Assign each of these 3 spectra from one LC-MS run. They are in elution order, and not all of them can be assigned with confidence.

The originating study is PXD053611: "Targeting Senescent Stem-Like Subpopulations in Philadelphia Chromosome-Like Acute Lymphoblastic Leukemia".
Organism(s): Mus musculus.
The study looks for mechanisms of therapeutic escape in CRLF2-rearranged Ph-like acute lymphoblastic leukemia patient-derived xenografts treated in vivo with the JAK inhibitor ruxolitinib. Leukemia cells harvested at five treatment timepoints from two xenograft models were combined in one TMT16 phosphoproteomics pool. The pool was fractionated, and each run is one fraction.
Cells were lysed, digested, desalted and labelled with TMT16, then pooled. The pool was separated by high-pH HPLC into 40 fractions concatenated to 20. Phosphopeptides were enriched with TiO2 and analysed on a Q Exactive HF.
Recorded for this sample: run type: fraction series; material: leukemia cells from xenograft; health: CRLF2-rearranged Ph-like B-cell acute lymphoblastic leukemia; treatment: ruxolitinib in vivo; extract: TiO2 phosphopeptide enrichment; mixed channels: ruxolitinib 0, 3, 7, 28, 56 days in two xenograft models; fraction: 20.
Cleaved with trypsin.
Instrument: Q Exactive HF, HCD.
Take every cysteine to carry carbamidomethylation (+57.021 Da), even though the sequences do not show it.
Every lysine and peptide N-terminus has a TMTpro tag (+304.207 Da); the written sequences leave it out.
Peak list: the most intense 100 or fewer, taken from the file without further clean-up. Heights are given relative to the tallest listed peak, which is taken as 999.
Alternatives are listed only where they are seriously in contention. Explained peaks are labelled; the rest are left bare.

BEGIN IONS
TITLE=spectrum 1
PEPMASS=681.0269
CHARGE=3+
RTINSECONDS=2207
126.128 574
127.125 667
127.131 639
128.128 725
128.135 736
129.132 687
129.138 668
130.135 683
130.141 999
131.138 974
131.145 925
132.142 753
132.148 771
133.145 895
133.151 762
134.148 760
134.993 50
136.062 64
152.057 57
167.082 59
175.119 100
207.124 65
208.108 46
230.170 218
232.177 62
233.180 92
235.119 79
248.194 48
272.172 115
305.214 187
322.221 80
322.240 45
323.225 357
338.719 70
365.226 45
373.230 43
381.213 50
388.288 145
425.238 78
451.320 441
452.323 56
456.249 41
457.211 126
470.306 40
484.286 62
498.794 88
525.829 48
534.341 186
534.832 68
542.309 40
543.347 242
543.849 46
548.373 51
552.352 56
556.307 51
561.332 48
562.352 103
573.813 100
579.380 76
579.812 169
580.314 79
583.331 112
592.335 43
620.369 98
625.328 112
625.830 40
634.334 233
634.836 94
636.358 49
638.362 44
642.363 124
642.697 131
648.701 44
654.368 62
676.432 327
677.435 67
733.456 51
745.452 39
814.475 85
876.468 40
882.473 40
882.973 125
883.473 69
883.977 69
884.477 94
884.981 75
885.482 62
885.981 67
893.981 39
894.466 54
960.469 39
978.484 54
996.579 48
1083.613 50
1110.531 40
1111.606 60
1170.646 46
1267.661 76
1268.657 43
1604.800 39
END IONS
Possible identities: not identified
Observed mass: 2040.059 Da

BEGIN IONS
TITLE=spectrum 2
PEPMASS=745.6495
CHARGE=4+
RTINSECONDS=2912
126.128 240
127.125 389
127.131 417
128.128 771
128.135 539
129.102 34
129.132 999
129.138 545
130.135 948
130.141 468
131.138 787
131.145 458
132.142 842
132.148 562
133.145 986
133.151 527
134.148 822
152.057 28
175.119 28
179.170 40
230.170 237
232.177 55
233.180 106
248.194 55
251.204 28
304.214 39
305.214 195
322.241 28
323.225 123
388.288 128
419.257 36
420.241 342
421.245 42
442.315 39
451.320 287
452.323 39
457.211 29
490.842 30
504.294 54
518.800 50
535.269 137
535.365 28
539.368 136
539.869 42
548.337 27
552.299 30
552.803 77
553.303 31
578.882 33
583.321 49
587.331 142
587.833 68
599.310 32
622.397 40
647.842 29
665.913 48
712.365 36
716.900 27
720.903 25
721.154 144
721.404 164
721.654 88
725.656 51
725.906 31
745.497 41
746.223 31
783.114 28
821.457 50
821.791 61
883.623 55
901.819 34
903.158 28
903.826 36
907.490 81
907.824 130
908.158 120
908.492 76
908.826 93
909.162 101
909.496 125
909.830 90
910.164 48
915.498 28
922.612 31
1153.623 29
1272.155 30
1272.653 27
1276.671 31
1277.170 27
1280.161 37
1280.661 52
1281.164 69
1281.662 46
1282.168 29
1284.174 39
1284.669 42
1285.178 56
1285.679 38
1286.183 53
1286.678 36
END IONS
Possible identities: unknown
Observed mass: 2978.569 Da

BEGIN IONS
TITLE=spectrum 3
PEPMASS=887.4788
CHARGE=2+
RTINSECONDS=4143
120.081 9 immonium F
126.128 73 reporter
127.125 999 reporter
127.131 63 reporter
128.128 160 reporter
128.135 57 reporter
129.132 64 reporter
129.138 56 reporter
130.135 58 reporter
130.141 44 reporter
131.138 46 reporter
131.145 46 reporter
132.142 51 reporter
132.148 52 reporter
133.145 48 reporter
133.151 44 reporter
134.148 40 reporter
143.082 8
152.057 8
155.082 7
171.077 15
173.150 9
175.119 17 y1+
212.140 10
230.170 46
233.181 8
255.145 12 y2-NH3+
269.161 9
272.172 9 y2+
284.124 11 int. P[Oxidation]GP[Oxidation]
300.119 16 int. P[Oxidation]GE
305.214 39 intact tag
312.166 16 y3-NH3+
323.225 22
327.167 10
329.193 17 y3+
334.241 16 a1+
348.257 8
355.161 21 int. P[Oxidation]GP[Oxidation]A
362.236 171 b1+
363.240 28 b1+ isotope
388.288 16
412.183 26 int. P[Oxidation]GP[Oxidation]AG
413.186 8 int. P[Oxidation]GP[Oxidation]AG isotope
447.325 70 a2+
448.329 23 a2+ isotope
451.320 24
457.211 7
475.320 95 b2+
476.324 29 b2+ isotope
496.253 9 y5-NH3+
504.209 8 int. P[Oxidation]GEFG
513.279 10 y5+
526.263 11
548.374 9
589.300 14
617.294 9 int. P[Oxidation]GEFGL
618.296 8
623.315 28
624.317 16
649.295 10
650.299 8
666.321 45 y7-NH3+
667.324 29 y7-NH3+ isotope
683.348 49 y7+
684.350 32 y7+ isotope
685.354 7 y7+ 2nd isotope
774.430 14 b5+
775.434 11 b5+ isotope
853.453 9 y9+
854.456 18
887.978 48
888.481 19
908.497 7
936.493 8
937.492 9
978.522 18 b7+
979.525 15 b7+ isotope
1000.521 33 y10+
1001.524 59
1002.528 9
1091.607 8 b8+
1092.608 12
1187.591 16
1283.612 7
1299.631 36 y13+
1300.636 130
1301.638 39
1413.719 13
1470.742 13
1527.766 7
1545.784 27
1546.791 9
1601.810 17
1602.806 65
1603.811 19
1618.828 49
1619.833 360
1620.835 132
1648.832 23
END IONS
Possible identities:
  GLP[Oxidation]GEFGLP[Oxidation]GP[Oxidation]AGPR (confidence 75%)
Observed mass: 1772.943 Da